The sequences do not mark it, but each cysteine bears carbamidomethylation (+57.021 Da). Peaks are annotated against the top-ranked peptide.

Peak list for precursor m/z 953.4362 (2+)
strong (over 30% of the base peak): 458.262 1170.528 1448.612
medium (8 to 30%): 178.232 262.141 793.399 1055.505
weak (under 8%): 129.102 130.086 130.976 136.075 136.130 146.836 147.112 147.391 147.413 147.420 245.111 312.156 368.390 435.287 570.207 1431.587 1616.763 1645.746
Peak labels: y1 +K at 147.112; y2 +D at 262.141; y4 +PV at 458.262; b7 at 793.399; b9 +FD at 1055.505; b10 +D at 1170.528; b12 +YD at 1448.612; y1-H2O at 129.102; y1-NH3 at 130.086; y2-NH3 at 245.111; b12-NH3 at 1431.587; internal DPV at 312.156; imm(Y) at 136.075
Sequence: RGFGFVEFDDYDPVDK
Reliability: 0.90
Mods: none; Elemental formula: C88H120N20O28; Theoretical neutral mass: 1904.8581 Da; Error: -0.1 ppm; Backbone bonds with an ion: 6 of 15; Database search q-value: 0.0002; Stretches of unproven order: R1-E7, F8-D9, Y11-D12, P13-V14

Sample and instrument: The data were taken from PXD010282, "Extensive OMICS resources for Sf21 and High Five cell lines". The study covers Spodoptera frugiperda and Trichoplusia ni. Experimental condition: strain: High Five; material: cells; extract: tryptic peptides, high pH reversed-phase prefractionated; method: MaxQuant Andromeda peak list, HCD FTMS. Digestion of the proteins employed trypsin. Fragments with a clear isotope pattern were recalculated as singly charged ions.